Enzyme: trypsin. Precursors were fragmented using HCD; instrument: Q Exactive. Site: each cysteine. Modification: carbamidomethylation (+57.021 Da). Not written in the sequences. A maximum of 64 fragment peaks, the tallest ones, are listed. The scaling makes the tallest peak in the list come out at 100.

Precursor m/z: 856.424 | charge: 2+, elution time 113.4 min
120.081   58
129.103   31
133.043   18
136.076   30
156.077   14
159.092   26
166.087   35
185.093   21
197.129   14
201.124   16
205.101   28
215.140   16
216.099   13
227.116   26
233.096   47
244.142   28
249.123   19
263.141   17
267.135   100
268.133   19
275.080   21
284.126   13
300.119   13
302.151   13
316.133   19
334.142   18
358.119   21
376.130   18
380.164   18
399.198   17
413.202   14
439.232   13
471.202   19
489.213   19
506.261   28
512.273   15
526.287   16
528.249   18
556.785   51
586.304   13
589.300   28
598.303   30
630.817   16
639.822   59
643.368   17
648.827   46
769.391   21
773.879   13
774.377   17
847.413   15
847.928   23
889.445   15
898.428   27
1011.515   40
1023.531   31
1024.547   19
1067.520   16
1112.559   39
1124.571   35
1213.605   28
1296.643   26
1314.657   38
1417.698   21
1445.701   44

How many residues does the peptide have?
Residue count: 15.

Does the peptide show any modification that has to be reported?
Modifications to report: none.

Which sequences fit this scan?
SRPGELEELTTTMTF
Est. probability: 99%
Alternative assignments: none found

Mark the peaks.
120.081 -> imm(F), 166.087 -> y1, 197.129 -> LT-H2O internal, 205.101 -> TM-CO internal, 215.140 -> LT internal, 227.116 -> b2-NH3, 233.096 -> TM internal, 244.142 -> b2, 249.123 -> y2-H2O, 267.135 -> y2, 284.126 -> PGE internal, 316.133 -> TTM-H2O internal, 334.142 -> TTM internal, 380.164 -> y3-H2O, 506.261 -> b9 2+, 556.785 -> b10 2+, 598.303 -> b11-H2O 2+, 648.827 -> b12-H2O 2+, 769.391 -> b7, 773.879 -> b14 2+, 774.377 -> b14 2+ isotope, 847.413 -> precursor-H2O 2+, 898.428 -> b8, 1011.515 -> b9, 1112.559 -> b10, 1213.605 -> b11, 1296.643 -> b12-H2O, 1314.657 -> b12, 1417.698 -> a13, 1445.701 -> b13

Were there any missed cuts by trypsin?
No.

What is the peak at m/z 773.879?
You are looking at b14 2+ at m/z 773.879, which corresponds to the first 14 residues (SRPGELEELTTTMT), charge 2+.

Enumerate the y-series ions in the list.
y1 and y2.